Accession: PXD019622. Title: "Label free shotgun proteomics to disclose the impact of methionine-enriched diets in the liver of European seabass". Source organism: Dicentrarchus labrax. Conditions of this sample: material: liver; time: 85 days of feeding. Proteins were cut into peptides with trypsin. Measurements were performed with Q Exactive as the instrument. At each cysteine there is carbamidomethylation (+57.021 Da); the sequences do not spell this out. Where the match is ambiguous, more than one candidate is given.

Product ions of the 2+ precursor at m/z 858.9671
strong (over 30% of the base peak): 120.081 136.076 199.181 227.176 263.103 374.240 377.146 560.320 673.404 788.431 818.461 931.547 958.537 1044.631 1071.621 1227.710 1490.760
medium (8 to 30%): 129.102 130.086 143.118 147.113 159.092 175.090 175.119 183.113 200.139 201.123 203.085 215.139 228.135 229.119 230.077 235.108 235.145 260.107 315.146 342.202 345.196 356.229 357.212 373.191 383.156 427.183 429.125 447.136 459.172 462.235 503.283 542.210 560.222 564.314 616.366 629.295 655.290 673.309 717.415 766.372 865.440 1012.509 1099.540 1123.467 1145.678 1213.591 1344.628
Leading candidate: FDNIGVLGLDLWQVK
Chance of being right: 0.99
Lower-ranked matches: none
Mods: none; Explained intensity: 36%; Backbone bonds with an ion: 10 of 14; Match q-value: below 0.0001; Observed mass: 1715.920 Da; Stretches of unproven order: F1-D2, G5-V6, G8-L9, Q13-V14
Assigned peaks:
  120.081 imm F
  129.102 y1-H2O
  130.086 y1-NH3
  147.113 y1
  159.092 imm W
  235.108 a2
  263.103 b2
  342.202 int. LDL
  356.229 y3-H2O
  357.212 y3-NH3
  374.240 y3
  377.146 b3
  560.320 y4
  629.295 b6-NH3
  673.404 y5
  788.431 y6
  958.537 y8
  1071.621 y9
  1227.710 y11
Likely co-fragmented peptide: AMGIMNSFVSDIFER (2+, m/z 858.91): y1 175.119, b2 203.085, b3 260.107, b4 373.191, y4 564.314, y6 766.372, y7 865.440, y8 1012.509, y9 1099.540, y10 1213.591, y11 1344.628